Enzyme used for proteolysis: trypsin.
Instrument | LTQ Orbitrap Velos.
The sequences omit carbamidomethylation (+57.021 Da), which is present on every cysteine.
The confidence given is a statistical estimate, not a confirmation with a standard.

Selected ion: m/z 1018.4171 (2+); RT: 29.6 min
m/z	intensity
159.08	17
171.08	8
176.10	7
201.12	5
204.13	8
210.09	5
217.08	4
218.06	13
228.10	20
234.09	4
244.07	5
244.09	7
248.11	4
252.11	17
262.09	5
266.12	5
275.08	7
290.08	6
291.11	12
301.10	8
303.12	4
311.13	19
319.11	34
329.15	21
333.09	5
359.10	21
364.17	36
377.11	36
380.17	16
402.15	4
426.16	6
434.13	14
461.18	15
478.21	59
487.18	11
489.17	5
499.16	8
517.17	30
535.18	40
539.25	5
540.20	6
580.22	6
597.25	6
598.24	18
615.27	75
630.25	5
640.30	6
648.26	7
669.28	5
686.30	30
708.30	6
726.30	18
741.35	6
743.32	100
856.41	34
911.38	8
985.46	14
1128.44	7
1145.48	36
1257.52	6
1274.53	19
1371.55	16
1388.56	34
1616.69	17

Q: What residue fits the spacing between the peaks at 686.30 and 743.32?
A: They sit 57.02 apart, and that matches glycine (G) (residue mass 57.02).

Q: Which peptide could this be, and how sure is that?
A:
1. TGCTDINECEIGAHNCGK, probability 0.99

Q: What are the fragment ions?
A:
mz,ion
204.13,y2 +GK
364.17,y3 +C
478.21,y4 +N
615.27,y5 +H
686.30,y6 +A
743.32,y7 +G
856.41,y8 +I
985.46,y9 +E
1145.48,y10 +C
1274.53,y11 +E
1388.56,y12 +N
159.08,b2 +TG
319.11,b3 +C
535.18,b5 +TD
648.26,b6 +I
461.18,y4-NH3
598.24,y5-NH3
669.28,y6-NH3
726.30,y7-NH3
1371.55,y12-NH3
301.10,b3-H2O
402.15,b4-H2O
517.17,b5-H2O
630.25,b6-H2O
291.11,a3
217.08,int(TD)
218.06,int(GC)
244.07,int(CT-H2O)
244.09,int(NE)
252.11,int(HN)
262.09,int(CT)
266.12,int(GAH)
275.08,int(NC)
290.08,int(EC)
359.10,int(CTD-H2O)
377.11,int(CTD)
380.17,int(GAHN)
434.13,int(GCTD)